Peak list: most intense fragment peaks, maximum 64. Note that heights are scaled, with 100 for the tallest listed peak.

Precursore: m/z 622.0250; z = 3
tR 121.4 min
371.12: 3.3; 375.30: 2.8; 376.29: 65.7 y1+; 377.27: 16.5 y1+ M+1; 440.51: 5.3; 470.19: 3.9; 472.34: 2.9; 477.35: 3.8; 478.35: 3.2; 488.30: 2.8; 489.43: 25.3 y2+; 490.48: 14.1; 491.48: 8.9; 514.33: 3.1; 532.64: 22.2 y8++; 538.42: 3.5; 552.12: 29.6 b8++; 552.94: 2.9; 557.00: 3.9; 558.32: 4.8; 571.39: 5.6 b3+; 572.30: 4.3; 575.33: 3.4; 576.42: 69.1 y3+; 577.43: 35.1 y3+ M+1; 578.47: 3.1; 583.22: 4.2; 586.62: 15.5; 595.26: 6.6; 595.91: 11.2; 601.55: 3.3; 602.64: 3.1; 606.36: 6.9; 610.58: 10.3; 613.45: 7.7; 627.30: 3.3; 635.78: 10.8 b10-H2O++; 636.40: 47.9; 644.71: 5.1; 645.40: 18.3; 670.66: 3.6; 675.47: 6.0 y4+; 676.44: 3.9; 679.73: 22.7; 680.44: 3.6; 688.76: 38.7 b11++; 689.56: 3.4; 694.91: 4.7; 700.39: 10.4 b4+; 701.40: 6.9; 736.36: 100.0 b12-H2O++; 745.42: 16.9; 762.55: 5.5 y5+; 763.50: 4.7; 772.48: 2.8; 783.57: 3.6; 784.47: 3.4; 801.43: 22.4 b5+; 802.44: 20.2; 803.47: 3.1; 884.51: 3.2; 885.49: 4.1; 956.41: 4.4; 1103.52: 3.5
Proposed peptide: (tmt)-NQVETPGFSVSIK(tmt) - 99%
Share of listed intensity explained: 58%; Backbone bonds with an ion: 8 of 12; Protein: tRNA-dihydrouridine(20a/20b) synthase [NAD(P)+]-like (DUS4L, O95620); Order not fixed by the main ion series: N1-V3, P6-F8

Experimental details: In terms of species, the sample is from Homo sapiens. Sample conditions: run type: fraction series; strain: Jurkat; material: cells; health: T-cell acute lymphoblastic leukemia cell line; time: 4 hours; tmt channels: vehicle (DMSO) x3, ALV1 1 µM, ALV2 1 µM; fraction: 7. enzyme=trypsin. Mass spectrometer Orbitrap Fusion Lumos, fragmentation CID. Fragment masses are of low resolution, good to about 0.5 m/z.